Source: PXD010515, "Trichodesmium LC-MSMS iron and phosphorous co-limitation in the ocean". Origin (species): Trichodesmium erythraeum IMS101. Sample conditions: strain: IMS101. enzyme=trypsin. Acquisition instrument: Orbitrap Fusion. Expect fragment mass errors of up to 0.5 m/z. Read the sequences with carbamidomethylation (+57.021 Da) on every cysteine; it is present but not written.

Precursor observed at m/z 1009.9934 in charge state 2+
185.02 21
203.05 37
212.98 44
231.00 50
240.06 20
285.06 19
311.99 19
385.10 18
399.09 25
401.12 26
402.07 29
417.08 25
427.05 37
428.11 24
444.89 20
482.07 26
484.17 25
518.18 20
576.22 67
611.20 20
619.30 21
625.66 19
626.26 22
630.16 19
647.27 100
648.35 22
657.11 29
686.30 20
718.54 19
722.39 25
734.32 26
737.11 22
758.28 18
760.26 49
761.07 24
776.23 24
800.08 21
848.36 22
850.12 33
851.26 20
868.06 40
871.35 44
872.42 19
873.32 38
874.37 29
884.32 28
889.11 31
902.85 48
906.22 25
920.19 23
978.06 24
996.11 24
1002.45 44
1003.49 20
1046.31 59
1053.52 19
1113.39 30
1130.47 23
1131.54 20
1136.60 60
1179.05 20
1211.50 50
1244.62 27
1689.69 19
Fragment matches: 647.27 (y6), 576.22 (y5), 231.00 (b2), 760.26 (y7), 1002.45 (y9), 212.98 (b2-H2O), 871.35 (b8-H2O), 873.32 (y8), 203.05 (a2), 427.05 (b4-H2O), 889.11 (b8), 417.08 (a4), 761.07 (y7 isotope), 776.23 (b7), 1130.47 (y10), 648.35 (y6 isotope), 1131.54 (y10 isotope), 1003.49 (y9 isotope), 872.42 (b8-H2O isotope), 1689.69 (y15), 630.16 (y6-NH3 or b6-NH3), 311.99 (b3-H2O), 758.28 (b7-H2O)
Candidate peptides:
1. ETVDSDELQELLATNDVK (0.99)
Mods: none; Elemental formula: C84H139N21O36; Monoisotopic mass: 2017.9692 Da; Mass error: +1.5 ppm; Bonds covered: 9 of 17; Source protein: ATP-dependent zinc metalloprotease FtsH (ftsH, Q10Y67); Protein positions: 591-608; Observed mass: 2017.972 Da